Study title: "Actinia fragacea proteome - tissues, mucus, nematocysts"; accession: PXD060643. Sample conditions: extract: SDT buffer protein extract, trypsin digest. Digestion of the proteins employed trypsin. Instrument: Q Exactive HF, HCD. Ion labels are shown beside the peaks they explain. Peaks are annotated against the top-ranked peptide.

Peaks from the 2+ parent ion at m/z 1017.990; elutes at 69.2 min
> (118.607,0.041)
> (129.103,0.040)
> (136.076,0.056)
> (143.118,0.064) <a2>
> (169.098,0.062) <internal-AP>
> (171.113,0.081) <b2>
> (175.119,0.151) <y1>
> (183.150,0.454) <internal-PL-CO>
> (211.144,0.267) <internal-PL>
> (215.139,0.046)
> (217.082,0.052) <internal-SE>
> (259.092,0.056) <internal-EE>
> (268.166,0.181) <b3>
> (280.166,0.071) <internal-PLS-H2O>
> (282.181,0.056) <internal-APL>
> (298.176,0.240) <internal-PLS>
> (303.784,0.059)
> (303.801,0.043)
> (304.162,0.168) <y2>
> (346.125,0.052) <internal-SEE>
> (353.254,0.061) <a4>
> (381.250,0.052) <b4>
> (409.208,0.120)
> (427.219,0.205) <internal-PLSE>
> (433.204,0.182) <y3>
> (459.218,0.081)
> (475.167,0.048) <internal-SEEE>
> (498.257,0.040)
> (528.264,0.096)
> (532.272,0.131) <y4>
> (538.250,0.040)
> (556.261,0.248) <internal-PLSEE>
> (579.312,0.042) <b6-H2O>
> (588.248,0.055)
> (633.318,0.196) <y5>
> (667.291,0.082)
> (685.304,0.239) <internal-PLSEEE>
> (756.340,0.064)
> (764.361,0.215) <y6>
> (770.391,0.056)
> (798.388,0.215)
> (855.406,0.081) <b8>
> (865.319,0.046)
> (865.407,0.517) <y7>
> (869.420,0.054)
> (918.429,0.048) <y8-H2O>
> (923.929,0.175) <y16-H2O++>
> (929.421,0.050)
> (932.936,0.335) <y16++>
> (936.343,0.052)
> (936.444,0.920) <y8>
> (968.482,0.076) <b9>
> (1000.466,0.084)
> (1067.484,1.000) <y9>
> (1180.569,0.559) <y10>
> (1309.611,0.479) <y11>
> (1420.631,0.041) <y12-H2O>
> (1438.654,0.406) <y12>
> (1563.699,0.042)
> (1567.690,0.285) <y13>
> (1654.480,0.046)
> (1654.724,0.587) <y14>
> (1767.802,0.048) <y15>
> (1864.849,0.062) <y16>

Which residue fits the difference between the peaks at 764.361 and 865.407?
The gap equals 101.046 and corresponds to threonine (T), which has a residue mass of 101.048.

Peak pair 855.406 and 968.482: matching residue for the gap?
Spacing 113.076 -> leucine or isoleucine (L/I), residue mass 113.084.

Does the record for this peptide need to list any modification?
No, none.

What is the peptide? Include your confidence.
VAPLSEEELMATMTVEER
Match confidence: 99%
Competing matches: none

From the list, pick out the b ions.
b2, b3, b4, b8 and b9.